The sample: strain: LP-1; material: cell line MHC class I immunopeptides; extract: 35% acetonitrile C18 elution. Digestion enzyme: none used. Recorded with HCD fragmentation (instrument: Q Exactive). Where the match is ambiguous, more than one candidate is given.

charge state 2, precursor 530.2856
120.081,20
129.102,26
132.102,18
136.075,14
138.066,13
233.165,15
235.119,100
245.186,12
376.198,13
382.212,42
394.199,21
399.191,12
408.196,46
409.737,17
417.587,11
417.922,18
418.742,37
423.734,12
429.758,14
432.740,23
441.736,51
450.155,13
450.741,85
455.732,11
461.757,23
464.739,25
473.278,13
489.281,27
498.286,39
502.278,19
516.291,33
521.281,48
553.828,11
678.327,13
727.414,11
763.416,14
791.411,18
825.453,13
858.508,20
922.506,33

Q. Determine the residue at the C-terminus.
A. Leucine or isoleucine, i.e. L/I.

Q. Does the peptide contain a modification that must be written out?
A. Affirmative: oxidation on M6.

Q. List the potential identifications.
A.
  HPTGKM[Oxidation]FIL (confidence 0.99)

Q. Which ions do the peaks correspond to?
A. 120.081 is Imm-F, 132.102 is y1, 235.119 is b2, 245.186 is y2, 399.191 is b7-18^2+, 408.196 is b7^2+, 429.758 is y8-64^2+, 455.732 is b8-18^2+, 461.757 is y8^2+, 464.739 is b8^2+, 498.286 is precursor-64^2+, 521.281 is b5, 678.327 is internal PTGKM[Oxidation]F, 825.453 is y7, 858.508 is y8-64, 922.506 is y8

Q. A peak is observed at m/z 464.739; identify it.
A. That peak, m/z 464.739, is b8^2+: the first 8 residues (HPTGKMFI), charge 2+.

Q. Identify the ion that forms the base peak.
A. The peak at m/z 235.119 is b2: the first 2 residues (HP), charge 1+.